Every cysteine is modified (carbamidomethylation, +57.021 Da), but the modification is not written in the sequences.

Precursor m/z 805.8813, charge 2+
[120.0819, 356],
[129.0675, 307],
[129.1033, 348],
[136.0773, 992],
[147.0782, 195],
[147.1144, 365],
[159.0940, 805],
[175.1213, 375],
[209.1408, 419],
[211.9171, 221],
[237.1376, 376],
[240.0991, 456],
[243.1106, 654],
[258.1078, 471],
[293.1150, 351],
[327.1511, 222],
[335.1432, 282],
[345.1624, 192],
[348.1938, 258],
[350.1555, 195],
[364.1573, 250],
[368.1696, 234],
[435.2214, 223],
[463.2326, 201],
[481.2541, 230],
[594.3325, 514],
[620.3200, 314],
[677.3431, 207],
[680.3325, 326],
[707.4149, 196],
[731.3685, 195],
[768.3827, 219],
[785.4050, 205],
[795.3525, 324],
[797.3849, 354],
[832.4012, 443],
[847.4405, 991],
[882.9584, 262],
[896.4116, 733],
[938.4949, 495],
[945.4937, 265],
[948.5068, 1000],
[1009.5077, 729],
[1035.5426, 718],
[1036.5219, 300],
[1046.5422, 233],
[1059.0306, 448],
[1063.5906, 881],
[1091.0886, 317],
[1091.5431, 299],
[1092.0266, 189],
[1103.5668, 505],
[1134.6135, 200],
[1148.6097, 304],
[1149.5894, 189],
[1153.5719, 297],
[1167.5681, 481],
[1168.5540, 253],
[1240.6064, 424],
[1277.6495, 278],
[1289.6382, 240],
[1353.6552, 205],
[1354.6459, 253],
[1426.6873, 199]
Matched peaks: 175.1213 y1 | 680.3325 y5 | 795.3525 y6 | 896.4116 y7 | 1009.5077 y8 | 1167.5681 y10 | 1353.6552 y11 | 258.1078 b2 | 945.4937 y8-CH4SO | 1046.5422 y9-CH4SO | 1103.5668 y10-CH4SO | 240.0991 b2-H2O | 159.0940 Imm-W
Candidate sequences:
#1 EQWGTLTDCVVM(ox)R - 99%
Formula: C67H107N19O23S2 | Theoretical neutral mass: 1609.7229 Da | Precursor mass error: +15.6 ppm | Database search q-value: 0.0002 | Observed mass: 1609.748 Da | Stretches of unproven order: E1-Q2, G4-T5, C9-M12

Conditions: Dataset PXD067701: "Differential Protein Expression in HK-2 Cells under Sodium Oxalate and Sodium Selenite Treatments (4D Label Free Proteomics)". Sample: Homo sapiens. Conditions of this sample: strain: HK-2; material: cells; treatment: sodium oxalate. Proteolysis was carried out with trypsin. Note that the data were acquired on Q Exactive with HCD fragmentation.